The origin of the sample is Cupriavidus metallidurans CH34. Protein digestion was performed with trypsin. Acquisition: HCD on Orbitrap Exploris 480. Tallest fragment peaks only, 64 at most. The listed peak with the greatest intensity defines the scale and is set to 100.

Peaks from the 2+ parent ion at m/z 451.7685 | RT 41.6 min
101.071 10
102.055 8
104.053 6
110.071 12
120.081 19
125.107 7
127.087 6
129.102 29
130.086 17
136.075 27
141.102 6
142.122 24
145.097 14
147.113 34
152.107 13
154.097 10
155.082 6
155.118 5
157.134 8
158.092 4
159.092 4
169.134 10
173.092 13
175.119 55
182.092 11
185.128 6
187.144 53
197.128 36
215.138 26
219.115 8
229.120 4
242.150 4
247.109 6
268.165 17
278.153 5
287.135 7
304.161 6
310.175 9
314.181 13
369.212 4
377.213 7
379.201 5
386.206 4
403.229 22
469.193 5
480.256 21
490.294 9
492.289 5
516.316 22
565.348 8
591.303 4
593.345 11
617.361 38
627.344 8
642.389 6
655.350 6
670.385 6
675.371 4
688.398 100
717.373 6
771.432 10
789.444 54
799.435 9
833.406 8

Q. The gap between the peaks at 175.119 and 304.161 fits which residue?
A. The difference is 129.042, which corresponds to glutamate (E), residue mass 129.043.

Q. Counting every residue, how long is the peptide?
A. 8 residues.

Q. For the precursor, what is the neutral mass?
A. 901.522 Da; that is (m/z − 1.00728) times 2.

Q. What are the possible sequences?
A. LTATLVER
Conf.: 0.99

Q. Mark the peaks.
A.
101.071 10 ?
102.055 8 E immonium
104.053 6 ?
110.071 12 ?
120.081 19 ?
125.107 7 ?
127.087 6 ?
129.102 29 ?
130.086 17 ?
136.075 27 ?
141.102 6 ?
142.122 24 ?
145.097 14 internal TA-CO
147.113 34 ?
152.107 13 ?
154.097 10 ?
155.082 6 internal TA-H2O
155.118 5 ?
157.134 8 ?
158.092 4 y1-NH3+
159.092 4 ?
169.134 10 ?
173.092 13 internal TA
175.119 55 y1+
182.092 11 ?
185.128 6 ?
187.144 53 a2+
197.128 36 b2-H2O+
215.138 26 b2+
219.115 8 ?
229.120 4 internal VE
242.150 4 ?
247.109 6 ?
268.165 17 b3-H2O+
278.153 5 ?
287.135 7 y2-NH3+
304.161 6 y2+
310.175 9 ?
314.181 13 ?
369.212 4 b4-H2O+
377.213 7 ?
379.201 5 ?
386.206 4 y3-NH3+
403.229 22 y3+
469.193 5 ?
480.256 21 ?
490.294 9 ?
492.289 5 ?
516.316 22 y4+
565.348 8 ?
591.303 4 ?
593.345 11 ?
617.361 38 y5+
627.344 8 ?
642.389 6 ?
655.350 6 ?
670.385 6 y6-H2O+
675.371 4 ?
688.398 100 y6+
717.373 6 ?
771.432 10 y7-H2O+
789.444 54 y7+
799.435 9 ?
833.406 8 ?